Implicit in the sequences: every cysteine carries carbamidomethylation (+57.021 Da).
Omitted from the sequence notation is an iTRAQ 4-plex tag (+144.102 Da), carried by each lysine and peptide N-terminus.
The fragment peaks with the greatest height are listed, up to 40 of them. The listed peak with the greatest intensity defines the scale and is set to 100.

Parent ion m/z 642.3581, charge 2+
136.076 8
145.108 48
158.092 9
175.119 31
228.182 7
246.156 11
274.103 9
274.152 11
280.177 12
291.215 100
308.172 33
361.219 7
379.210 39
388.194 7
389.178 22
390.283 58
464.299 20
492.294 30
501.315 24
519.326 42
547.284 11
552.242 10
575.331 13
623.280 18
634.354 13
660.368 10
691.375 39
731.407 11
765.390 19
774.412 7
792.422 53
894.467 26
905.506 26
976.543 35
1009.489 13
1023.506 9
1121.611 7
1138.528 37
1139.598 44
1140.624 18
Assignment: YALTGDEVK (prob. 99%)
Molecular formula: C52[13C]6H94N12[15N]2O18
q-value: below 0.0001
Ions assigned:
136.076 8 Y immonium
145.108 48 intact tag
158.092 9 none
175.119 31 none
228.182 7 none
246.156 11 none
274.103 9 internal-TGD
274.152 11 none
280.177 12 a1
291.215 100 y1
308.172 33 b1
361.219 7 none
379.210 39 b2
388.194 7 none
389.178 22 none
390.283 58 y2
464.299 20 a3
492.294 30 b3
501.315 24 y3-H2O
519.326 42 y3
547.284 11 none
552.242 10 none
575.331 13 b4-H2O
623.280 18 none
634.354 13 y4
660.368 10 none
691.375 39 y5
731.407 11 none
765.390 19 b6
774.412 7 y6-H2O
792.422 53 y6
894.467 26 none
905.506 26 y7
976.543 35 y8
1009.489 13 none
1023.506 9 none
1121.611 7 none
1138.528 37 none
1139.598 44 none
1140.624 18 none

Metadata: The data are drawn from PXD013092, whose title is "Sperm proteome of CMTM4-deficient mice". The sample under study is from Mus musculus. Sample conditions: material: sperm; itraq mix: Cmtm4 knockout and wild type. Enzyme used for proteolysis: trypsin. Instrument of acquisition: Q Exactive.